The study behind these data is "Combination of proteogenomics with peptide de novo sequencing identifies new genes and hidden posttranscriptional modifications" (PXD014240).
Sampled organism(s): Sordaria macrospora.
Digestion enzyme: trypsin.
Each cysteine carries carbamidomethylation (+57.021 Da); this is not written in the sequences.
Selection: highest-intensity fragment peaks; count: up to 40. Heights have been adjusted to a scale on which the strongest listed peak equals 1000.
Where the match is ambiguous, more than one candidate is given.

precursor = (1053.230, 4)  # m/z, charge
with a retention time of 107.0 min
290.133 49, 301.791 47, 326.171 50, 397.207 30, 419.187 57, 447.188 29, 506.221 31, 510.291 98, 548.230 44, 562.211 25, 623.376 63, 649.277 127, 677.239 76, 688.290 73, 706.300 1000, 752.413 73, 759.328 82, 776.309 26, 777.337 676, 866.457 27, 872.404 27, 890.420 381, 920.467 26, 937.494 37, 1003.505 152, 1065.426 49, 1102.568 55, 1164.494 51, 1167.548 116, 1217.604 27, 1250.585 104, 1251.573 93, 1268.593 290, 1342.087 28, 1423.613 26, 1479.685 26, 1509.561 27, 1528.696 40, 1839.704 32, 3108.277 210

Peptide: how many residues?
It has 38 residues.

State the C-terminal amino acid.
Arginine (R)

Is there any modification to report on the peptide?
Negative.

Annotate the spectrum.
y3: 419.19
y4: 548.23
y5: 649.28
y6: 706.30
y7: 777.34
y8: 890.42
y9: 1003.51
y10: 1102.57
y11: 1217.60
y13: 1479.69
b3: 326.17
b5: 510.29
b6: 623.38
b7: 752.41
b8: 866.46
b9: 937.49
b11: 1167.55
b12: 1268.59
b14: 1528.70
b26^2: 1423.61
b28: 3108.28
y6-H2O: 688.29
y7-H2O: 759.33
y8-H2O: 872.40
b9-NH3: 920.47
b12-H2O: 1250.59
b12-NH3: 1251.57
int PDLA: 397.21
int PYAD: 447.19
int KDFD: 506.22
int PYADD: 562.21
int PYADDD: 677.24

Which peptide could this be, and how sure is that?
LPDLALENADDTPYADDDVTEEAEKDFDVLLAGTEEDR (prob. 98%)

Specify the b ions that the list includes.
b3, b5, b6, b7, b8, b9, b11, b12, b14, b26 and b28.